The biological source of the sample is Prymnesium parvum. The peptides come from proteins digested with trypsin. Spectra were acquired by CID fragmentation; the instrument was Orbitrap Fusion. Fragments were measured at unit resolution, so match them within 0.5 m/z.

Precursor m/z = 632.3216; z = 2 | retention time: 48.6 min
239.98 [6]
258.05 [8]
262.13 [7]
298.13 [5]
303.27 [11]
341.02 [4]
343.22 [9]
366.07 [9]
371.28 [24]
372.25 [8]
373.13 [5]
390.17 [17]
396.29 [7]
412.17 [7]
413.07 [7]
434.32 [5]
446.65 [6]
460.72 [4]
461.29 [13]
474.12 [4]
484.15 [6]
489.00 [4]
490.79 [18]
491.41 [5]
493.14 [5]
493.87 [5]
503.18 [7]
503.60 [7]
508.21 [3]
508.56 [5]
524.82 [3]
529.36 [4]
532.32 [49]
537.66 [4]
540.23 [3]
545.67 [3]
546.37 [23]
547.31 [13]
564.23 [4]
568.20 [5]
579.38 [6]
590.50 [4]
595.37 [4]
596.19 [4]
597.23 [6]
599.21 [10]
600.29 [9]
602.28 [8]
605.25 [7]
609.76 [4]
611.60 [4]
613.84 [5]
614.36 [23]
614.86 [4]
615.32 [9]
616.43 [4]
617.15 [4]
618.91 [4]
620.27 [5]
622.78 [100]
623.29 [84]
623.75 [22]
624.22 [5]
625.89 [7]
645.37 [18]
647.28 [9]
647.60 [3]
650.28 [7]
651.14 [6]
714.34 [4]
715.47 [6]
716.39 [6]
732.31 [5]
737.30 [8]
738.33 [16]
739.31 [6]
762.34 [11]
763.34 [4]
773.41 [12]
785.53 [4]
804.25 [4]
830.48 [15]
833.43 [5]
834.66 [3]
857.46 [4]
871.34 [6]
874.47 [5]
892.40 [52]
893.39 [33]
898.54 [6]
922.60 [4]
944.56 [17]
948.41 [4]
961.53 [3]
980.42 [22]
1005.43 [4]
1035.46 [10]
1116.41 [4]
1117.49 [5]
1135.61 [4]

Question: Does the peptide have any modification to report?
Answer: The answer is no.

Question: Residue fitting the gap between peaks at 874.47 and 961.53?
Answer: The gap comes to 87.06. The residue that fits is serine (S), residue mass 87.03.

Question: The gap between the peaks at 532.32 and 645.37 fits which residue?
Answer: It works out to 113.05, which fits leucine or isoleucine (L/I) (residue mass 113.08).

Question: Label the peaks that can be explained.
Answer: {"y3": 303.27, "y4": 390.17, "b4": 434.32, "y5": 461.29, "y6": 532.32, "y12(2+)": 546.37, "b7-NH3": 602.28, "parent-H2O(2+)": 623.29, "y7": 645.37, "b8-H2O": 714.34, "b8-NH3": 715.47, "b8": 732.31, "y9": 773.41, "y10": 830.48, "b10-NH3": 857.46, "b10": 874.47, "y11": 944.56, "b11": 961.53}

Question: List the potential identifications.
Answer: TAFNGGAIAASGAR
Confidence in the match: 99%

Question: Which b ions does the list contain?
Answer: b4, b8, b10 and b11.